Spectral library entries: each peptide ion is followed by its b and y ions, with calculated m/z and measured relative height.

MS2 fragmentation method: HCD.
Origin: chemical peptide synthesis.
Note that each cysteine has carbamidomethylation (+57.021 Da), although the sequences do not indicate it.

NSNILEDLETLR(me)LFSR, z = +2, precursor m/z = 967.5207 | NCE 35
175.119	14	y1
202.082	49	b2
262.151	3	y2
316.125	32	b3
409.219	7	y3
429.209	20	b4
522.303	11	y4
574.843	100	y9²⁺
632.356	18	y10²⁺
692.420	2	y5
696.878	4	y11²⁺
809.962	3	y13²⁺
866.983	3	y14²⁺
906.552	4	y7
910.499	3	y15²⁺
1148.679	3	y9
1505.832	3	y12

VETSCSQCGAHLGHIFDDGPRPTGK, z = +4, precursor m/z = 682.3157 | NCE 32
147.113	7	y1
204.134	5	y2
229.118	100	b2
330.166	13	b3
356.709	37	y7²⁺
402.235	7	y4
414.222	14	y8²⁺
545.270	10	y10²⁺
549.618	5	y15³⁺
573.297	5	y16³⁺
592.304	8	y17³⁺
601.812	10	y11²⁺
645.648	13	y18³⁺
655.389	5	y6
670.341	8	y12²⁺
688.334	8	y19³⁺
698.852	20	y13²⁺
712.410	59	y7
717.345	31	y20³⁺
755.394	15	y14²⁺
770.688	57	y21³⁺
799.699	35	y22³⁺
823.924	28	y15²⁺
827.437	21	y8
833.382	44	y23³⁺
859.442	8	y16²⁺
876.396	7	y24³⁺
887.953	30	y17²⁺
942.464	18	y9
967.968	43	y18²⁺
1031.997	9	y19²⁺
1075.513	40	y20²⁺
1089.532	37	y10
1155.529	12	y21²⁺
1199.045	2	y22²⁺
1202.616	9	y11
1396.697	8	y13
1509.781	3	y14

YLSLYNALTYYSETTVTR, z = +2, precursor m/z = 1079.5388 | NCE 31
175.119	18	y1
276.167	18	y2
277.155	55	b2
364.187	70	b3
375.235	9	y3
476.283	11	y4
477.271	9	b4
577.330	34	y5
640.334	3	b5
706.373	20	y6
793.405	47	y7
825.414	8	b7
956.468	68	y8
1119.532	55	y9
1220.579	100	y10
1333.663	60	y11
1404.701	32	y12
1518.743	37	y13
1681.807	16	y14
1682.795	65	b14
1882.911	14	b16

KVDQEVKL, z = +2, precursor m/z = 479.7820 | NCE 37
132.102	21	y1
228.171	37	b2
260.197	100	y2
343.198	21	b3
359.265	21	y3
471.256	21	b4
600.299	42	b5
616.366	5	y5
699.367	26	b6
731.393	21	y6
830.462	16	y7

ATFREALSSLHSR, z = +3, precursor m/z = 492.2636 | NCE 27
173.092	8	b2
175.119	11	y1
200.109	32	y3²⁺
256.651	13	y4²⁺
262.151	23	y2
300.167	29	y5²⁺
303.156	2	b5²⁺
338.674	15	b6²⁺
343.683	47	y6²⁺
395.216	11	b7²⁺
399.210	86	y3
438.732	6	b8²⁺
476.262	3	b4
482.248	3	b9²⁺
512.294	35	y4
578.315	9	y10²⁺
599.326	61	y5
605.304	11	b5
607.320	8	b11²⁺
651.849	64	y11²⁺
676.341	73	b6
686.358	100	y6
702.373	28	y12²⁺
789.425	52	b7
799.442	8	y7
876.457	17	b8
963.489	33	b9
1076.573	18	b10

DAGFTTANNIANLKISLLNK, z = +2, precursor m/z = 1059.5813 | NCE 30
147.113	13	y1
187.071	11	b2
244.093	53	b3
261.156	84	y2
374.240	49	y3
391.161	31	b4
487.324	26	y4
492.209	29	b5
574.356	96	y5
593.257	16	b6
664.294	18	b7
670.917	4	y12²⁺
687.440	52	y6
727.938	9	y13²⁺
763.457	19	y14²⁺
778.337	8	b8
813.981	38	y15²⁺
815.535	51	y7
864.504	51	y16²⁺
872.965	3	b17²⁺
892.380	17	b9
928.619	19	y8
929.507	9	b18²⁺
938.039	15	y17²⁺
966.549	34	y18²⁺
1002.068	20	y19²⁺
1005.464	31	b10
1042.662	37	y9
1076.501	7	b11
1113.699	100	y10
1190.544	4	b12
1226.783	26	y11
1303.628	12	b13
1340.826	26	y12
1454.869	26	y13
1525.906	11	y14
1544.807	4	b15

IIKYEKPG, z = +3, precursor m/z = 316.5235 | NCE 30
173.092	100	y2
301.187	66	y3
361.198	90	y6²⁺
417.740	11	y7²⁺
430.230	17	y4
593.293	87	y5
721.388	32	y6

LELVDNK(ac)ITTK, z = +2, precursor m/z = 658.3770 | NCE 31
147.113	4	y1
243.134	100	b2
248.160	7	y2
349.208	21	y3
356.218	30	b3
455.286	2	b4
462.292	11	y4
480.772	3	y8²⁺
537.314	4	y9²⁺
632.398	7	y5
746.441	17	y6
854.462	2	b7
861.468	73	y7
960.536	46	y8
1073.620	42	y9
1202.663	6	y10

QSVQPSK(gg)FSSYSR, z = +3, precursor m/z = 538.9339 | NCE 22
216.098	5	b2
262.151	3	y2
300.143	1	y5²⁺
315.166	10	b3
373.677	4	y6²⁺
425.214	23	y3
435.227	2	b7²⁺
443.225	11	b4
494.746	9	y7²⁺
512.246	18	y4
538.262	22	y8²⁺
586.788	100	y9²⁺
599.278	35	y5
627.310	2	b6
650.818	7	y10²⁺
700.352	7	y11²⁺
743.868	6	y12²⁺
746.347	25	y6
869.448	1	b7
988.485	1	y7
1172.569	2	y9